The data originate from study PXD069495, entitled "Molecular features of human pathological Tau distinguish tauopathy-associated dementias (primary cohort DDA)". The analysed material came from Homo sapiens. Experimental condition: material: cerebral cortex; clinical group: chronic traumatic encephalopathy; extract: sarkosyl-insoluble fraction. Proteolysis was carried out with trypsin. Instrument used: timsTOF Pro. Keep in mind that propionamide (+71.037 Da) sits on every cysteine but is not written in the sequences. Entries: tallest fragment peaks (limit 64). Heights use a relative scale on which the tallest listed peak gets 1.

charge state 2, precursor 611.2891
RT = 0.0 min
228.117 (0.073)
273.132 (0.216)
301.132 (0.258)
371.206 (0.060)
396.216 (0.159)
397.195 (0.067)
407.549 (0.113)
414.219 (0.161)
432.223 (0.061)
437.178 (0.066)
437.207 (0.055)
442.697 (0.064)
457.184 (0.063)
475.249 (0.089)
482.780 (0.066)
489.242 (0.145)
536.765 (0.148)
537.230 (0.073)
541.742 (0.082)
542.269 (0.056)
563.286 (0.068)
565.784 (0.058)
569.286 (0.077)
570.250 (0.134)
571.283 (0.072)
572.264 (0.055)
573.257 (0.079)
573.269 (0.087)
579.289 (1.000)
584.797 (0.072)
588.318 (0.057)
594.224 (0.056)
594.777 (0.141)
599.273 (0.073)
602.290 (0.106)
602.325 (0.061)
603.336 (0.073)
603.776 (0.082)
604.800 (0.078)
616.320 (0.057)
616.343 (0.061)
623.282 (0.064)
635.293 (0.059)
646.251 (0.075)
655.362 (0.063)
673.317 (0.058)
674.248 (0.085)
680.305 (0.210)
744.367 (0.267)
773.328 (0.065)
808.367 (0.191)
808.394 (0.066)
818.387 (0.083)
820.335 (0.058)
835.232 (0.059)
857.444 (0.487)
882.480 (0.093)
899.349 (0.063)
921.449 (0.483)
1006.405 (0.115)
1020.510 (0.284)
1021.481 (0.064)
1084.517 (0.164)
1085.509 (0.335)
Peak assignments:
y3 +QER	432.223
y5 +TM[Oxidation]	680.305
y6 +Q	808.367
y7 +I	921.449
y8 +Y	1084.517
b2 +HY	301.132
b3 +I	414.219
b4 +Q	542.269
y6-CH4SO	744.367
y8-CH4SO	1020.510
b6-NH3	773.328
parent-CH4SO++	579.289
parent-H2O++	602.290
ID: HYIQTM[Oxidation]QER
Certainty: 99%
Intensity explained: 41% | Backbone bonds with an ion: 5 of 8 | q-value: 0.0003 | From protein: Rho guanine nucleotide exchange factor 12 (ARHGEF12, Q9NZN5) | Protein positions: 463-471 | Organism: Homo sapiens | Neutral mass: 1220.564 Da